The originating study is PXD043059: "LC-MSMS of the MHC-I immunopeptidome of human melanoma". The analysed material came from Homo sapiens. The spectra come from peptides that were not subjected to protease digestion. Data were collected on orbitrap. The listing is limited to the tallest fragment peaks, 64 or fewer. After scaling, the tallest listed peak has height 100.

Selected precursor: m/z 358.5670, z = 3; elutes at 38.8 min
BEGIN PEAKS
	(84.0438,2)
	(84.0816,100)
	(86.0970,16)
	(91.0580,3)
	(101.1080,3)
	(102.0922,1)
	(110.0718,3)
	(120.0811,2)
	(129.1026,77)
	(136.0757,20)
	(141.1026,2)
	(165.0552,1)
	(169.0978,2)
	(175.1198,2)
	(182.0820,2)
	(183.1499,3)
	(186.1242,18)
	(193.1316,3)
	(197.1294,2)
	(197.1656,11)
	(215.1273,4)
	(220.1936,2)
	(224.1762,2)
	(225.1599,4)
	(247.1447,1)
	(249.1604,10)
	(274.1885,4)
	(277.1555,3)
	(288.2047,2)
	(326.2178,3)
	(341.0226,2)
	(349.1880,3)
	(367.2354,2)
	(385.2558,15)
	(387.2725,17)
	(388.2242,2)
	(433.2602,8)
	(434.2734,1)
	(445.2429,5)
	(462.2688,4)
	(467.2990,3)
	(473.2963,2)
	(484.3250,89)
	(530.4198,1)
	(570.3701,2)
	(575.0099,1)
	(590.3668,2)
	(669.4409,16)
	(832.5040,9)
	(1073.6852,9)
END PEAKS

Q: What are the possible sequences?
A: KLYGKPIRV 99%

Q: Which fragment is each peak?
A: immonium K-NH3 84.0816; y4 484.3250; immonium Y 136.0757; y3 387.2725; y6 669.4409; immonium L/I 86.0970; parent 1073.6852; y7 832.5040; b4-NH3 445.2429; b2-NH3 225.1599; y2 274.1885; b4 462.2688; internal YGK 349.1880; a1 101.1080; y4-NH3 467.2990; b3-NH3 388.2242; b2-H2O 224.1762; y8(2+) 473.2963; b5 590.3668; a4 434.2734